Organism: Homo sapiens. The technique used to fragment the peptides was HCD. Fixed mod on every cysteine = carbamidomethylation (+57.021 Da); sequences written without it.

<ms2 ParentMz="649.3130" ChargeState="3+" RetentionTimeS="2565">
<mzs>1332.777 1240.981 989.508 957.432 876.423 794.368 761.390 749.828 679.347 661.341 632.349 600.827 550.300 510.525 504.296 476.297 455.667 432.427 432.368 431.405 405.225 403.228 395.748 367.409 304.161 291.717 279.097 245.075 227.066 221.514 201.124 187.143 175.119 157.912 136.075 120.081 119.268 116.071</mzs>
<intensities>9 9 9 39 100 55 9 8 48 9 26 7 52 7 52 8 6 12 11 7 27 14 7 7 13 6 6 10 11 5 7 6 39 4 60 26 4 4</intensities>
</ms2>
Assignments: 175.119 is y1; 304.161 is y2; 403.228 is y3; 550.300 is y4; 679.347 is y5; 794.368 is y6; 957.432 is y7; 405.225 is b3; 504.296 is b4; 632.349 is b5; 761.390 is b6; 876.423 is b7; 989.508 is b8; 661.341 is y5-H2O; 476.297 is a4; 227.066 is int. ED-H2O; 245.075 is int. ED; 279.097 is int. YD; 120.081 is immonium F; 136.075 is immonium Y
Peptide call: RTFVQEDIYDEFVER
Probability correct: 99%
Alternatives: none in contention
Modifications: none | Formula: C87H128N22O29 | Theoretical neutral mass: 1944.9218 Da | Precursor mass error: -2.4 ppm | Backbone bonds with an ion: 12 of 14 | Source protein: Aldehyde dehydrogenase, mitochondrial (ALDH2, P05091) | Species: Homo sapiens | Measured neutral mass: 1944.917 Da